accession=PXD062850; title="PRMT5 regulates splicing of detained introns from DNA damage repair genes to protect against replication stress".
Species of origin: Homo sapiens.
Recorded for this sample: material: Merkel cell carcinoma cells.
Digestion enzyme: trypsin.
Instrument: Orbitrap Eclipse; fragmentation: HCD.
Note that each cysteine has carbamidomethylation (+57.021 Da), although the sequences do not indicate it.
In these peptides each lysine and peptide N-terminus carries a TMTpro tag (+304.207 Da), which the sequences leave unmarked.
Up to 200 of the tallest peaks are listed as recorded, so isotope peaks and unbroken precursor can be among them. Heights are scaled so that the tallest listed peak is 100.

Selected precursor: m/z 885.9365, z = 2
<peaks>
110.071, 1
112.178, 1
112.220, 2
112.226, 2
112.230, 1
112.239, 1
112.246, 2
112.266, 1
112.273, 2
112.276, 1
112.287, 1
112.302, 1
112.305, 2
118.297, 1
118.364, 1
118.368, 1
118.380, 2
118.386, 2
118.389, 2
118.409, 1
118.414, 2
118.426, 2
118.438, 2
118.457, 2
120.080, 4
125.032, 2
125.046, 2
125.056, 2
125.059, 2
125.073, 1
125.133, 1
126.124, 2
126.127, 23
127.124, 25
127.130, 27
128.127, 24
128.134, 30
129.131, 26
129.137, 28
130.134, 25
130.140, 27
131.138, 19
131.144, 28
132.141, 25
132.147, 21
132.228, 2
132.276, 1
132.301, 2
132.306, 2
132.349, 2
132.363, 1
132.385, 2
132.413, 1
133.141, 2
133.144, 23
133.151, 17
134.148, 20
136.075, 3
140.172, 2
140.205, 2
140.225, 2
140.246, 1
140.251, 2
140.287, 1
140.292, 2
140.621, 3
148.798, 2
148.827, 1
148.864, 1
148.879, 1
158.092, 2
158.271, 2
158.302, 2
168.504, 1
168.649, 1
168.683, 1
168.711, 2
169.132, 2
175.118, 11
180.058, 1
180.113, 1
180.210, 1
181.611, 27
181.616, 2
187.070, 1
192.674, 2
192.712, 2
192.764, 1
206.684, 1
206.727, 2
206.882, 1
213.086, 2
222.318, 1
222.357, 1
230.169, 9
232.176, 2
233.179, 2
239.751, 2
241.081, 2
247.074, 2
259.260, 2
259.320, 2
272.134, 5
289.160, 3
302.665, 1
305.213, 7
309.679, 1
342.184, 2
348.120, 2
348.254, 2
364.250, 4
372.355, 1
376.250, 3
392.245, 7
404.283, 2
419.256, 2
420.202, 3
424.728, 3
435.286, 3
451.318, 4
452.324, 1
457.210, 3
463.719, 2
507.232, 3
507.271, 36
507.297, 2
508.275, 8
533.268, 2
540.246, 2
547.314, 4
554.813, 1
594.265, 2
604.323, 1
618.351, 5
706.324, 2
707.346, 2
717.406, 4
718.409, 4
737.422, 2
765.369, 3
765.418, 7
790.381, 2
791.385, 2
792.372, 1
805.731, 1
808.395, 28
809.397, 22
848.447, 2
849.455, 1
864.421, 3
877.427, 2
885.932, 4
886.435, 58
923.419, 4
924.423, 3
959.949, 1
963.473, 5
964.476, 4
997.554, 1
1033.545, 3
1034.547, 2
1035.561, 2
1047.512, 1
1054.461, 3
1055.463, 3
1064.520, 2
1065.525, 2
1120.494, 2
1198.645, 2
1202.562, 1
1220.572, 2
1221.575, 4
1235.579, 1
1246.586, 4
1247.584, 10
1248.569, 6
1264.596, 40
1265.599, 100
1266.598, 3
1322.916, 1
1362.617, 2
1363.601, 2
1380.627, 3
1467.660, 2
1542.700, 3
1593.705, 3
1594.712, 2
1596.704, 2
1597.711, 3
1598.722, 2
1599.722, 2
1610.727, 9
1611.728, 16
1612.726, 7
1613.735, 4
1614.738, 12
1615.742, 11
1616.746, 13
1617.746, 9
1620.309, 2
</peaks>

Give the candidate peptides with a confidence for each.
SDPLMDTLSSMNR [near certain]

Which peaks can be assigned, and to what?
126.12 reporter ion
126.13 reporter ion
127.12 reporter ion
127.13 reporter ion
128.13 reporter ion
128.13 reporter ion
129.13 reporter ion
129.14 reporter ion
130.13 reporter ion
130.14 reporter ion
131.14 reporter ion
131.14 reporter ion
132.14 reporter ion
132.15 reporter ion
133.14 reporter ion
133.14 reporter ion
133.15 reporter ion
134.15 reporter ion
158.09 y1-17
175.12 y1
272.13 y2-17
289.16 y2
305.21 intact tag
342.18 PLM internal
348.12 MDT internal
364.25 a1
392.25 b1
420.20 y3
457.21 DPLM internal
507.23 y4
507.27 b2
508.28 b2 M+1
594.27 y5
604.32 b3
707.35 y6
717.41 b4
718.41 b4 M+1
790.38 y7-18
791.39 y7-18 M+1
808.40 y7
809.40 y7 M+1
848.45 b5
849.46 b5 M+1
877.43 parent-17^2
885.93 parent^2
923.42 y8
924.42 y8 M+1
963.47 b6
964.48 b6 M+1
1054.46 y9
1055.46 y9 M+1
1064.52 b7
1065.53 b7 M+1
1246.59 y11-18
1264.60 y11

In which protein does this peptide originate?
Putative E3 ubiquitin-protein ligase UBR7 (UBR7, Q8N806), residues 354 to 366.

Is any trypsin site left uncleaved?
The peptide contains none.

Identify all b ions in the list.
b1, b2, b3, b4, b5, b6 and b7.

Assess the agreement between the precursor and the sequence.
Error in ppm: -1.6 (calculated m/z 885.9379).